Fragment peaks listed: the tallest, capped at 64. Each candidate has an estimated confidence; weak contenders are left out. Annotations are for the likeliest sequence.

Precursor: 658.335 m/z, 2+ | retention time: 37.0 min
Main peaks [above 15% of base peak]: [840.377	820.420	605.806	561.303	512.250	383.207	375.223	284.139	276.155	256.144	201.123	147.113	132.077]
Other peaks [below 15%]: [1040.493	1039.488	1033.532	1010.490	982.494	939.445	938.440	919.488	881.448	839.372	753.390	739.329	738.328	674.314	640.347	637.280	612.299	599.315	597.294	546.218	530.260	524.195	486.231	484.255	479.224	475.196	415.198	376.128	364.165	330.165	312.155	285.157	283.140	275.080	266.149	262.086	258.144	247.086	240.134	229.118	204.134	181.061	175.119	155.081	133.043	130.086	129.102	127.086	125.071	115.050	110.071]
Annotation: a2 (127.09), y1-H2O (129.10), y1-NH3 (130.09), y1 (147.11), b2 (155.08), b3 (283.14), b5-NH3 (479.22), y7 (820.42), y8 (919.49), y9 (1033.53)
Assignment: GPQNVPFEGDKK [0.90]
PTMs: none
Formula: C58H90N16O19
Theoretical neutral mass: 1314.6568 Da
Matched intensity: 12%
Species: Bos taurus
Precursor neutral mass: 1314.655 Da
Order taken from the database: G1-P2, P6-K11

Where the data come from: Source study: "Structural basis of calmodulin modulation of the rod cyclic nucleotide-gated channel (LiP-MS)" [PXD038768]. Sample origin: Bos taurus. Conditions of this sample: material: rod outer segment membranes. Protein digestion was performed with trypsin. Instrument and fragmentation method: Orbitrap Exploris 480, HCD.